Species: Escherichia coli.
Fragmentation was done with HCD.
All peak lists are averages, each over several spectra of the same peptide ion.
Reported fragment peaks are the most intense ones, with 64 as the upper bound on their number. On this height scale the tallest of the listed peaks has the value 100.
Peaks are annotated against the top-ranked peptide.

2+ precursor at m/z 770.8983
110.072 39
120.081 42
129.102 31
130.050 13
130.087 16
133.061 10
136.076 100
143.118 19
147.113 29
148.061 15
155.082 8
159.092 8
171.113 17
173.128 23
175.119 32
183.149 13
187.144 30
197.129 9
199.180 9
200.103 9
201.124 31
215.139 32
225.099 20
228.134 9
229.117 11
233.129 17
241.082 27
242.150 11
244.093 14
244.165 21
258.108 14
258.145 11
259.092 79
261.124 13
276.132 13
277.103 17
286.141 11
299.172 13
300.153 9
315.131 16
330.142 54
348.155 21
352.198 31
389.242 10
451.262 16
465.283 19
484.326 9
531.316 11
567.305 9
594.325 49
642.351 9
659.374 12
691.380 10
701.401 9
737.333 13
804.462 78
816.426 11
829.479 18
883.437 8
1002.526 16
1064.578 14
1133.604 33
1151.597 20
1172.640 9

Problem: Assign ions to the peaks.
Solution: [(148.061, "y1+"), (277.103, "y2+"), (737.333, "y6+"), (215.139, "b2+"), (352.198, "b3+"), (465.283, "b4+"), (594.325, "b5+"), (691.380, "b6+"), (804.462, "b7+"), (451.262, "b8++"), (1064.578, "b9+"), (130.050, "y1-H2O+"), (259.092, "y2-H2O+"), (197.129, "b2-H2O+"), (1133.604, "b10-H2O+"), (567.305, "b10-H2O++"), (187.144, "a2+"), (173.128, "internal SL-CO"), (201.124, "internal SL"), (233.129, "internal PY-CO"), (261.124, "internal PY"), (330.142, "internal PYS-H2O"), (348.155, "internal PYS"), (110.072, "imm(H)"), (136.076, "imm(Y)")]

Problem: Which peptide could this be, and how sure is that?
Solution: TLHIEPLPYSLEE
How sure: 99%

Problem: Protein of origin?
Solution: tRNA-modifying protein YgfZ (ygfZ, P0ADE8), residues 314 to 326.